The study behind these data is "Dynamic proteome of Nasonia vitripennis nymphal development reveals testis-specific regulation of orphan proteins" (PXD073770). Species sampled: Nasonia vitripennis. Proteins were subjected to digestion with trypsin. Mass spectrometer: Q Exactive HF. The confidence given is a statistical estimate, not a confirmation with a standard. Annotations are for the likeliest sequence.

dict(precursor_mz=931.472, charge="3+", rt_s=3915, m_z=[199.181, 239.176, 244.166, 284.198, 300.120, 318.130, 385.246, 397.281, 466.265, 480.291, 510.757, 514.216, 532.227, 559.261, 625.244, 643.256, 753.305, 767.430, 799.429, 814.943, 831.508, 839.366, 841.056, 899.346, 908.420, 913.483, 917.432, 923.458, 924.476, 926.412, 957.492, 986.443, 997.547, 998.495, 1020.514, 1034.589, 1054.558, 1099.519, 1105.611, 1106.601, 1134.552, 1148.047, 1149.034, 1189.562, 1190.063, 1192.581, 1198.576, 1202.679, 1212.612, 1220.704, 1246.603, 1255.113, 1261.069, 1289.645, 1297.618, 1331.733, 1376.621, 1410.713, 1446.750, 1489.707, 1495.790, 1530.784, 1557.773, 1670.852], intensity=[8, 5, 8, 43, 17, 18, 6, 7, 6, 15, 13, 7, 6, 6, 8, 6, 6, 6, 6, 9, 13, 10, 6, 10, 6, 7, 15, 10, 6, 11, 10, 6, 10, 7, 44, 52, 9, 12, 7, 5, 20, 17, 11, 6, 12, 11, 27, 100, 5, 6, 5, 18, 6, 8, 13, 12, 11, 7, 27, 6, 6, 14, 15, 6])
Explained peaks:
m/z 480.291: y4
m/z 923.458: y8
m/z 1020.514: y9 +P
m/z 510.757: y9²⁺
m/z 1134.552: y10 +N
m/z 1297.618: y11 +Y
m/z 1410.713: y12 +I
m/z 1557.773: y13 +F
m/z 1670.852: y14 +I
m/z 1148.047: y20²⁺
m/z 1198.576: y21²⁺ +T
m/z 284.198: b3 +GLI
m/z 397.281: b4 +I
m/z 1495.790: b14
m/z 1255.113: b23²⁺
m/z 559.261: y10-NH3²⁺
m/z 1189.562: y21-H2O²⁺
m/z 1190.063: y21-NH3²⁺
m/z 1246.603: b23-NH3²⁺
m/z 385.246: internal IITG
Candidates: {"GLIITGSNDNHIFIYNPGEEQPVHK": "high, 99%"}
Mods: none
Formula: C125H190N34O39
Bonds covered: 12 of 24
From protein: Phospholipase A-2-activating protein (100122476, A0A7M7G7F3)
Species: Nasonia vitripennis
Residues whose order the peaks leave open: G1-I3, G6-H11, G18-Q21, P22-V23, H24-K25
Probably co-isolated: STEVDEPAPGLTTVTFAK, charge 2, m/z 931.97; its peaks: b3 318.130, y4 466.265, b5 532.227, y7 767.430, b9 926.412, y10 1034.589, y12 1202.679, y14 1446.750